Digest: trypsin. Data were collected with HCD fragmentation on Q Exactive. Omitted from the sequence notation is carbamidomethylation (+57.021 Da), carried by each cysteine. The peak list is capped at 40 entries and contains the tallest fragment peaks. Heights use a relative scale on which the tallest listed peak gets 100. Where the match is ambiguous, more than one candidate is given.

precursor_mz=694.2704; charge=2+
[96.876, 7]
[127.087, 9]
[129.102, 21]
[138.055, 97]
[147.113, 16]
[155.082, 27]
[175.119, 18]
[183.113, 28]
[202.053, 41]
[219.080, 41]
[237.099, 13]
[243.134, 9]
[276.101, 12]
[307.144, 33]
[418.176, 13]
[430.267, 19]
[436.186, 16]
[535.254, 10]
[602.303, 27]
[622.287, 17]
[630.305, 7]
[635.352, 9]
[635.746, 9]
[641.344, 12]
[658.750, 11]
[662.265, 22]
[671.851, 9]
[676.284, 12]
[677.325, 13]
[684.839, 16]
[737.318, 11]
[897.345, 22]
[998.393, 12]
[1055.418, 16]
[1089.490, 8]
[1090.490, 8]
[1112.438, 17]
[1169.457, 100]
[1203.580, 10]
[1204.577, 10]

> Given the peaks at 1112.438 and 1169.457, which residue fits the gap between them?
Measured gap 57.019 versus residue mass 57.021: a match to glycine (G).

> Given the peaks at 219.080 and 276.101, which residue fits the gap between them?
Subtraction gives 57.021, which matches the residue mass of glycine (G) (57.021).

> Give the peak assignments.
y1-H2O+ at 129.102; y1+ at 147.113; b2-CH4SO+ at 155.082; b2+ at 219.080; b3+ at 276.101; y2+ at 307.144; y3-H2O+ at 418.176; y3+ at 436.186; y4+ at 535.254; y5+ at 622.287; y12++ at 658.750; precursor-CH4SO++ at 662.265; y6+ at 737.318; y7+ at 897.345; y8+ at 998.393; y9+ at 1055.418; y10+ at 1112.438; y11+ at 1169.457

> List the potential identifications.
{"AM[+15.9949]GGGTCDSVECK": "confident, 99%"}